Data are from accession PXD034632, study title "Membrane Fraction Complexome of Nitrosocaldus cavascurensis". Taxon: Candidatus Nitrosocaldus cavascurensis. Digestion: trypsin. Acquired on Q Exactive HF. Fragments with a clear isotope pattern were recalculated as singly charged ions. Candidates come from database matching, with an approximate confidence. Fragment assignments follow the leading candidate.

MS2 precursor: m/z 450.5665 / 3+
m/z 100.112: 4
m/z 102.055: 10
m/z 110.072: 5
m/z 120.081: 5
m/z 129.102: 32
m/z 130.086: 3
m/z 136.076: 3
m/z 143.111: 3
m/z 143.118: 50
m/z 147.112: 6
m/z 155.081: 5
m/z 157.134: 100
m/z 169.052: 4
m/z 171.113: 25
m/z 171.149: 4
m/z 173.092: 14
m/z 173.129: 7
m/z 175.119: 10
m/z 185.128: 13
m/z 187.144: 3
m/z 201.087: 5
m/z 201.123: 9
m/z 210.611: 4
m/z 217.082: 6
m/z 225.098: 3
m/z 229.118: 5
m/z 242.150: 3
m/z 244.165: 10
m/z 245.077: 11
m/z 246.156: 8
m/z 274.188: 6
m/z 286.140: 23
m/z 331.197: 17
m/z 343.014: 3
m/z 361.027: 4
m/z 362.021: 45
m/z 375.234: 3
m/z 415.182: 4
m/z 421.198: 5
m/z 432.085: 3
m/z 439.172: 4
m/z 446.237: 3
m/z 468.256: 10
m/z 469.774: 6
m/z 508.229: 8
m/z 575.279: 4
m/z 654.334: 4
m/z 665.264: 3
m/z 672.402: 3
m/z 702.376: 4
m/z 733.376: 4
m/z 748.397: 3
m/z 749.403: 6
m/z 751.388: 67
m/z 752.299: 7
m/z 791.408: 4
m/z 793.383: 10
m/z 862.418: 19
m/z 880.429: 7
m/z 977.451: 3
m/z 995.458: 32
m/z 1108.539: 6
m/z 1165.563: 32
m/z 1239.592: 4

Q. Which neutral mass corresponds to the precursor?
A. By the relation M = (m/z − 1.00728) × 3, M is 1348.678 Da.

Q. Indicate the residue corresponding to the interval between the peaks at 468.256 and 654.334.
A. Taking the difference yields 186.078, in agreement with tryptophan (W), residue mass 186.079.

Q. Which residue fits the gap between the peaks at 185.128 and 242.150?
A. The gap amounts to 57.022; the matching residue is glycine (G) at residue mass 57.021.

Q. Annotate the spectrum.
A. y1 +K (147.112); y2 +P (244.165); y3 +S (331.197); y4 +H (468.256); y5 +W (654.334); y6 +P (751.388); y7 +E (880.429); y8 +D (995.458); y9 +L (1108.539); y10 +G (1165.563); b2 +AI (185.128); b3 +G (242.150); y1-H2O (129.102); y1-NH3 (130.086); y6-H2O (733.376); y7-H2O (862.418); y8-H2O (977.451); a2 (157.134); internal IG-CO (143.118); internal IG (171.113); internal LD-CO (201.123); internal DE-CO (217.082); internal HS (225.098); internal LD (229.118); internal DE (245.077); internal GLD (286.140); internal GLDE (415.182); internal PWH (421.198); internal PWHS (508.229); immonium E (102.055); immonium H (110.072)

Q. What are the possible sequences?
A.
1. AIGLDEPWHSPK [99%]

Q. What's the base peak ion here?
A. m/z: 157.134 | Ion: a2 | Description: the first 2 residues (AI), charge 1+, minus CO

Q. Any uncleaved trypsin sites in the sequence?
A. No.